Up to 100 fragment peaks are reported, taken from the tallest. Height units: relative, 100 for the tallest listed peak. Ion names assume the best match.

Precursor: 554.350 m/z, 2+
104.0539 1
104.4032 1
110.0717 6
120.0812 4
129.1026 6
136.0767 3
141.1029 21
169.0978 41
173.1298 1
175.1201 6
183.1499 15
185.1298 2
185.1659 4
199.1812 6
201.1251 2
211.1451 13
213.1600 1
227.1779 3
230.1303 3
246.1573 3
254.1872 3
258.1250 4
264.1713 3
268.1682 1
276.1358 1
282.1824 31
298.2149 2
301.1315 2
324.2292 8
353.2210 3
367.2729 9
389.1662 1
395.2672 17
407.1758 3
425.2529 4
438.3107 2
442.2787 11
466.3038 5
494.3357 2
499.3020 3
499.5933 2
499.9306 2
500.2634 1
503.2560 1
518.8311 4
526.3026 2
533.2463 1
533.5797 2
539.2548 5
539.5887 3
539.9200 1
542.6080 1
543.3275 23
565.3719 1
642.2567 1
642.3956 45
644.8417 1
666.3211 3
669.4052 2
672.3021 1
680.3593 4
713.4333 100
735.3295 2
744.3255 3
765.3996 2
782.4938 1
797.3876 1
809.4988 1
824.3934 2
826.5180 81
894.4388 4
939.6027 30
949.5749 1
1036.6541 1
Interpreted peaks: a2 = 141.1029 | b2 = 169.0978 | internal VT-28 = 173.1298 | y1 = 175.1201 | internal PI-28 = 183.1499 | internal IA = 185.1298 | internal II-28 = 199.1812 | internal VT = 201.1251 | internal PI = 211.1451 | internal II = 227.1779 | y2 = 246.1573 | a3 = 254.1872 | b3-18 = 264.1713 | internal PVA = 268.1682 | b3 = 282.1824 | internal IIA = 298.2149 | internal PII = 324.2292 | a4 = 367.2729 | b4 = 395.2672 | y4-17 = 425.2529 | a5 = 438.3107 | y4 = 442.2787 | b5 = 466.3038 | internal PIIAV = 494.3357 | y10^2+ = 518.8311 | y5-17 = 526.3026 | y5 = 543.3275 | b6 = 565.3719 | y6 = 642.3956 | y7 = 713.4333 | y8-17 = 809.4988 | y8 = 826.5180 | y9 = 939.6027 | y10 = 1036.6541
Match: APIIAVTPVAR (0.99)
Molecular formula: C51H90N14O13; Calculated monoisotopic mass: 1106.6812 Da; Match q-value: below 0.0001; Measured neutral mass: 1106.685 Da

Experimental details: The material is from Desulfofundulus sp. TPOSR. Cell pellets sonicated in Tris-HCl, reduced (DTT), denatured (urea), alkylated (acrylamide), protein aggregation capture on magnetic beads, trypsin digestion, C8 cleanup; nanoLC C18 50 min gradient, Orbitrap Exploris 480 MS/MS, label-free quantification. Cleavage enzyme: trypsin. Which instrument and fragmentation? Orbitrap Exploris 480 and HCD.